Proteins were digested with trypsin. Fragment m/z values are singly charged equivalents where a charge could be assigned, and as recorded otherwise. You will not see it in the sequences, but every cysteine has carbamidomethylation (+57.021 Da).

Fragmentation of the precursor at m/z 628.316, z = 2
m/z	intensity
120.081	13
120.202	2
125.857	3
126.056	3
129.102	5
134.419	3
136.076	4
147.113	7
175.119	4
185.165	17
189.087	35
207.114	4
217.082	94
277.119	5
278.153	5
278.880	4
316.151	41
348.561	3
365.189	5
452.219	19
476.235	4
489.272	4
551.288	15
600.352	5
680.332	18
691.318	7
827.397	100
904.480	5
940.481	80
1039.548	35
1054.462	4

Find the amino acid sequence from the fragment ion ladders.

The precursor is at m/z 628.316, its charge is 2+, and its neutral mass is 1254.617 Da.

In the y series, reading runs from the C-terminus and begins at water plus a proton (19.018):
y1 147.113: +128.095 = K
y2 278.153: +131.040 = M
y3 365.189: +87.036 = S
y4 452.219: +87.030 = S
y5 551.288: +99.069 = V
y6 680.332: +129.044 = E
y7 827.397: +147.065 = F
y8 940.481: +113.084 = L/I
y9 1039.548: +99.067 = V
How far from the last y ion to MH+? 216.08 = a gap that could be D + T, or E + S

b series (read from the N-terminus; start 1.007, a proton):
b2 217.082: +216.075 = a gap that could be D + T, or E + S
b3 316.151: +99.069 = V

These steps get as far as [216.075 Da]VLFEVSSMK, leaving the gaps open. Any L could be I.

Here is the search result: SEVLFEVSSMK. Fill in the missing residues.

Gap 216.075 -> SE (216.075)
Whole peptide: calculated 1254.617 Da, measured 1254.617.

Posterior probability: 99%
Annotated peaks:
147.113  y1 +K
278.153  y2 +M
365.189  y3 +S
452.219  y4 +S
551.288  y5 +V
680.332  y6 +E
827.397  y7 +F
940.481  y8 +L
1039.548  y9 +V
217.082  b2 +SE
316.151  b3 +V
129.102  y1-H2O
189.087  a2
277.119  internal-FE
489.272  internal-EVLF
120.081  imm F